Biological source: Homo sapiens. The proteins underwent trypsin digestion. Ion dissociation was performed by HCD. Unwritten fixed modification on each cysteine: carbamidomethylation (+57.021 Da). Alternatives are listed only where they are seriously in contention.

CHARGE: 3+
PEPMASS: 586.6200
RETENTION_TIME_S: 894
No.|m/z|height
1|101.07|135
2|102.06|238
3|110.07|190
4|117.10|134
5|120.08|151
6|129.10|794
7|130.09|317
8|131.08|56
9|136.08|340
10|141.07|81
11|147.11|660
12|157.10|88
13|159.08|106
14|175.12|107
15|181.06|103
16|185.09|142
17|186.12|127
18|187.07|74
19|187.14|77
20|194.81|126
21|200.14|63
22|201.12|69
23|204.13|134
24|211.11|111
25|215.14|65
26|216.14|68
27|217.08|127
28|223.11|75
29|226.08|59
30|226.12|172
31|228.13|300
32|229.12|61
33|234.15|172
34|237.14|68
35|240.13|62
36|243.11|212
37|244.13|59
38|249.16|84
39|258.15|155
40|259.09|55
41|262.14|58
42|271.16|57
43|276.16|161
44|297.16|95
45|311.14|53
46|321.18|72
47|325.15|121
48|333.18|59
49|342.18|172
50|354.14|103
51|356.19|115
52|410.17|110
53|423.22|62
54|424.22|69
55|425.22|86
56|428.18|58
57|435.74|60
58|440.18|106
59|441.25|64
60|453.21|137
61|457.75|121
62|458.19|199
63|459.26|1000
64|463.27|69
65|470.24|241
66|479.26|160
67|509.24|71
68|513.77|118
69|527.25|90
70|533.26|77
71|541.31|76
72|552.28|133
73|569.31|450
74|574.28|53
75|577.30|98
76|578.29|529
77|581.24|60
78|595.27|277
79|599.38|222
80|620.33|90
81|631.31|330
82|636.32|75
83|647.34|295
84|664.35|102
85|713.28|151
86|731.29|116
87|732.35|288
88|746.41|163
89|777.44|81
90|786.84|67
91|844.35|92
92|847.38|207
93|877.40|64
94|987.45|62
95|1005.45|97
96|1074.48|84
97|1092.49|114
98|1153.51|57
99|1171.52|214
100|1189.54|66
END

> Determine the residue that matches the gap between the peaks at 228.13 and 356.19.
The residue matching the gap of 128.06 is glutamine (Q), residue mass 128.06.

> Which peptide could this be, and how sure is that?
VQQNVPSGTDTGDPQSK
Confidence: 99%

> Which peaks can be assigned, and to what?
y1 147.11, y2 234.15, y4 459.26, y5 574.28, y6 631.31, y7 732.35, y8 847.38, y10 1005.45, y11 1092.49, y12 1189.54, y12^2+ 595.27, b2 228.13, b3 356.19, b4 470.24, b5 569.31, y1-H2O 129.10, y1-NH3 130.09, y2-H2O 216.14, y4-H2O 441.25, y10-H2O 987.45, y11-H2O 1074.48, y12-H2O 1171.52, b2-NH3 211.11, b4-NH3 453.21, b5-NH3 552.28, a2 200.14, a5 541.31, int(QNV) 342.18, int(DPQS) 428.18, int(PSGTD) 458.19, imm Q 101.07

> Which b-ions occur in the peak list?
b2, b3, b4 and b5.